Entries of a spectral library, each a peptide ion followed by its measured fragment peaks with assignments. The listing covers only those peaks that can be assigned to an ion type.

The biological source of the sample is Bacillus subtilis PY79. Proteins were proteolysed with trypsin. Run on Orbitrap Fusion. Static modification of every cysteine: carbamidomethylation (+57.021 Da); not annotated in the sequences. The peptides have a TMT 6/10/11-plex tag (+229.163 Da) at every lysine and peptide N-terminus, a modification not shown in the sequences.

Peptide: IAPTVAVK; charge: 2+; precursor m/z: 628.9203
181.098 : 1% = internal-PT-18
199.108 : 1% = internal-PT
230.171 : 47% = whole tag
252.135 : 1% = internal-APT-18
270.146 : 1% = internal-APT
280.167 : 2% = internal-PTV-18
298.177 : 2% = internal-PTV
315.260 : 24% = a1
343.255 : 36% = b1
369.214 : 6% = internal-APTV
376.277 : 23% = y1
386.298 : 7% = a2
414.293 : 32% = b2
468.283 : 1% = internal-PTVAV
475.346 : 15% = y2
546.383 : 20% = y3
584.400 : 1% = a4
594.384 : 1% = b4-18
612.394 : 7% = b4
645.452 : 9% = y4
683.468 : 4% = a5
693.452 : 1% = b5-18
711.463 : 10% = b5
746.500 : 6% = y5
754.505 : 1% = a6
782.500 : 13% = b6
825.541 : 3% = y6-18
843.553 : 45% = y6
881.569 : 7% = b7
896.581 : 1% = y7-18
914.590 : 29% = y7
1256.838 : 100% = precursor
Certainty: high